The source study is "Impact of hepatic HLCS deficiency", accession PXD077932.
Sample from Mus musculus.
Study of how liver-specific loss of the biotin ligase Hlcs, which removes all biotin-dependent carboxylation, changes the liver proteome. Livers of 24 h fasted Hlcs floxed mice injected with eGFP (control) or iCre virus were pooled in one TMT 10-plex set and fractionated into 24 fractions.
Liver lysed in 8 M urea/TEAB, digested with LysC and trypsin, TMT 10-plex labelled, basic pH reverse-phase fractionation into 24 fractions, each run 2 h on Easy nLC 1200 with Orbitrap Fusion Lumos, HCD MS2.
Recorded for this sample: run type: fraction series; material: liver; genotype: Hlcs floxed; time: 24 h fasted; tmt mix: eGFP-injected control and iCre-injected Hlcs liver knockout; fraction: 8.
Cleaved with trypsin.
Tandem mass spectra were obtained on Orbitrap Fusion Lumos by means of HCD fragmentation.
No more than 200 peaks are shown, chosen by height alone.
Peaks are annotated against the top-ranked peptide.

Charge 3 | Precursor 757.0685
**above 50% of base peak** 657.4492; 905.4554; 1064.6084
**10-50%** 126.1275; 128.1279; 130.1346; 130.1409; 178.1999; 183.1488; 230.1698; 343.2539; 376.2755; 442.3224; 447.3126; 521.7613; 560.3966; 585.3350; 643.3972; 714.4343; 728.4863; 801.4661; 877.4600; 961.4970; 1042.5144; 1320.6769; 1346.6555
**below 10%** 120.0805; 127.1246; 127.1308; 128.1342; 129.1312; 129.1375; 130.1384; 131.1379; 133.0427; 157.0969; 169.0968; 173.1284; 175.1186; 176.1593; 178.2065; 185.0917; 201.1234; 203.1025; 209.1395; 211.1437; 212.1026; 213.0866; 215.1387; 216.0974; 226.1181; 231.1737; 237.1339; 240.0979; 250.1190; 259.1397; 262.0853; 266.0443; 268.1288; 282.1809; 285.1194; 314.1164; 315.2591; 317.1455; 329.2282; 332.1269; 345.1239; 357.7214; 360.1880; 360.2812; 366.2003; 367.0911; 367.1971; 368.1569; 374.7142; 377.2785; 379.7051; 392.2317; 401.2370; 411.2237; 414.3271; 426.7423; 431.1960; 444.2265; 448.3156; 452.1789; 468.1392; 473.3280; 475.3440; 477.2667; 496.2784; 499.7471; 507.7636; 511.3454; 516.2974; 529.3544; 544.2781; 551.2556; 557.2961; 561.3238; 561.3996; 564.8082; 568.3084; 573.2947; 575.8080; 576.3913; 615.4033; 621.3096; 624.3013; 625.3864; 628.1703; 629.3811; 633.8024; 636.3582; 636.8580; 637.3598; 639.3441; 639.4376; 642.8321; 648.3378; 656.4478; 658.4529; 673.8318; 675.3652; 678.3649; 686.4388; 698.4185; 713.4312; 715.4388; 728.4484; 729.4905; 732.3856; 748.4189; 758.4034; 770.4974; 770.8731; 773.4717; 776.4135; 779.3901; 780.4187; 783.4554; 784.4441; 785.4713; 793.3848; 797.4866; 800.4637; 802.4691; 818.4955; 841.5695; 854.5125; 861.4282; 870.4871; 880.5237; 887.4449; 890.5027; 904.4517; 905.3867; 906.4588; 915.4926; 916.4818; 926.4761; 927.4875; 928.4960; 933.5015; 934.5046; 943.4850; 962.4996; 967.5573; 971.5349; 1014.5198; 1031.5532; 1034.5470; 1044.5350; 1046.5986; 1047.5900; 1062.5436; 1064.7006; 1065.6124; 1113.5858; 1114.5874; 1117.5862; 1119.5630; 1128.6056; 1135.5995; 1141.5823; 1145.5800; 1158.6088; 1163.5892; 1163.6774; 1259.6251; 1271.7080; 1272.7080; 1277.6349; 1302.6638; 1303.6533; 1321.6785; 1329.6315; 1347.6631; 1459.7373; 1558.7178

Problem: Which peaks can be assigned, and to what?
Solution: reporter = 126.1275, reporter = 127.1246, reporter = 127.1308, reporter = 128.1279, reporter = 128.1342, reporter = 129.1312, reporter = 129.1375, reporter = 130.1346, reporter = 130.1384, reporter = 130.1409, reporter = 131.1379, y1 = 175.1186, cleaved tag = 230.1698, cleaved tag iso1 = 231.1737, int LPA = 282.1809, int PSM(+15.99)-H2O = 314.1164, a1 = 315.2591, int PSM(+15.99) = 332.1269, b1 = 343.2539, int TEH = 368.1569, int PALE = 411.2237, int VPSM(+15.99) = 431.1960, y9-NH3++ = 507.7636, b6++ = 521.7613, int PSM(+15.99)VL = 544.2781, b2 = 561.3238, y10++ = 564.8082, y5-NH3 = 568.3084, y5 = 585.3350, b3 = 675.3652, y6 = 698.4185, a4 = 748.4189, b4 = 776.4135, y7 = 797.4866, a5 = 877.4600, y8-CH4SO = 880.5237, b5-H2O = 887.4449, b5 = 905.4554, b5 iso1 = 906.4588, y9-CH4SO = 967.5573, y9-NH3 = 1014.5198, y9 = 1031.5532, b6 = 1042.5144, y10-CH4SO = 1064.6084, y10-CH4SO iso1 = 1065.6124, a7 = 1113.5858, a7 iso1 = 1114.5874, y10 = 1128.6056, b7 = 1141.5823, y11-CH4SO = 1163.6774

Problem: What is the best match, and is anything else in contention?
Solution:
1. (+229.16)-LW(+31.99)NTEHVPSM(+15.99)VLPALER (0.90)

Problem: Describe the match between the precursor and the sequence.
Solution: Calculated m/z 757.0665 implies an error of +2.7 ppm.

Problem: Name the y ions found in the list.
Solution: y1, y5, y6, y7, y9 and y10.

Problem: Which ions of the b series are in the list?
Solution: b1, b2, b3, b4, b5, b6 and b7.